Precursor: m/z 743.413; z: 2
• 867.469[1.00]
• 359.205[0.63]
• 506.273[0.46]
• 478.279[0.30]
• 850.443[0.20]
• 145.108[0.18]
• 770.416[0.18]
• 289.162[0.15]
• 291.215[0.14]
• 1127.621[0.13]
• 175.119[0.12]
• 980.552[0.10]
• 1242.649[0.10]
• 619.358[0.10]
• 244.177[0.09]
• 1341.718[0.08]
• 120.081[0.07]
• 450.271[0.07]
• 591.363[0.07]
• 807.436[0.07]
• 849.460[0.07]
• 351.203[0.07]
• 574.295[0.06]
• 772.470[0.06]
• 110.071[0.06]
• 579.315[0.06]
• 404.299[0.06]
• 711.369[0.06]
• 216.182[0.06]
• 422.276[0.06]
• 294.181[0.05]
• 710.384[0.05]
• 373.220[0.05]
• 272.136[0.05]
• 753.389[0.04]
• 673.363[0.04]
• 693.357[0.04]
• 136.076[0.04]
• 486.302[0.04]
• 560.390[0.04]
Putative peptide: [iTRAQ4plex]-VDFLPPVGVENR, very strong
Modifications: an iTRAQ 4-plex tag on the N-terminus
Molecular formula: C65[13C]3H108N17[15N]O19
Share of listed intensity explained: 84%
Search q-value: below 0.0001
Neutral mass: 1484.811 Da
Stretches of unproven order: G8-E10
Labelled peaks:
ion	m/z
immonium F	120.081
cleaved tag	145.108
y1+	175.119
a1+	216.182
b1+	244.177
y2-NH3+	272.136
y2+	289.162
int(PPV)	294.181
int(PPVG)	351.203
b2+	359.205
int(PPVGV)	450.271
a3+	478.279
b3+	506.273
y5+	574.295
int(PPVGVE)	579.315
a4+	591.363
b4+	619.358
y6+	673.363
y7-NH3+	753.389
y7+	770.416
y8-H2O+	849.460
y8-NH3+	850.443
y8+	867.469
y9+	980.552
y10+	1127.621
y11+	1242.649

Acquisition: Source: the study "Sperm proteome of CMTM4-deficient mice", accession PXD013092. Species sampled: Mus musculus. The protein sample was treated with trypsin for digestion. The instrument was Q Exactive.